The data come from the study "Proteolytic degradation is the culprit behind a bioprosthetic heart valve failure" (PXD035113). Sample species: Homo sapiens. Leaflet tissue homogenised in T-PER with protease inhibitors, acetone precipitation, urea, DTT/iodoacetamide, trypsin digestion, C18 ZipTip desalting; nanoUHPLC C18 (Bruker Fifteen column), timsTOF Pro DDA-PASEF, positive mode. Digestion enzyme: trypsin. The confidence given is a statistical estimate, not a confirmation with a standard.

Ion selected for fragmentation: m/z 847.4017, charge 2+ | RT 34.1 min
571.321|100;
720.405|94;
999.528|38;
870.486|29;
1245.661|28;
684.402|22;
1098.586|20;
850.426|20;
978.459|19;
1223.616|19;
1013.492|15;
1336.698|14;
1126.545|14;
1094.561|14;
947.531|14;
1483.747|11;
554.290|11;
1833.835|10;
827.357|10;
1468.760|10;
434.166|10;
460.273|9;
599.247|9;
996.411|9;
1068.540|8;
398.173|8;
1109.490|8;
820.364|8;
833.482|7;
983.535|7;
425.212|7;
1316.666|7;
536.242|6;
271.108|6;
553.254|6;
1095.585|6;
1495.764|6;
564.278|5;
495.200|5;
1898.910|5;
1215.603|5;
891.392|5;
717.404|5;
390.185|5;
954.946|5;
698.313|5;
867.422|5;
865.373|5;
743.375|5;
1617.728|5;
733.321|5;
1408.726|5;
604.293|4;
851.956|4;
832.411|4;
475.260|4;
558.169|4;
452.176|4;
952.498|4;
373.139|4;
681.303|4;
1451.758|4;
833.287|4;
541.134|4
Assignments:
571.32: y5+
684.40: y6+ +I
870.49: y7+ +W
999.53: y8+ +E
1098.59: y9+ +V
1245.66: y10+ +F
554.29: y5-NH3+
271.11: b3-H2O+
425.21: int. PNNV
Suggested sequence: NSSC[Carbamidomethyl]FVEWIPNNVK
Reliability: 90%
Formula: C75H112N20O23S
Monoisotopic mass: 1692.7930 Da
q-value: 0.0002
Observed mass: 1692.789 Da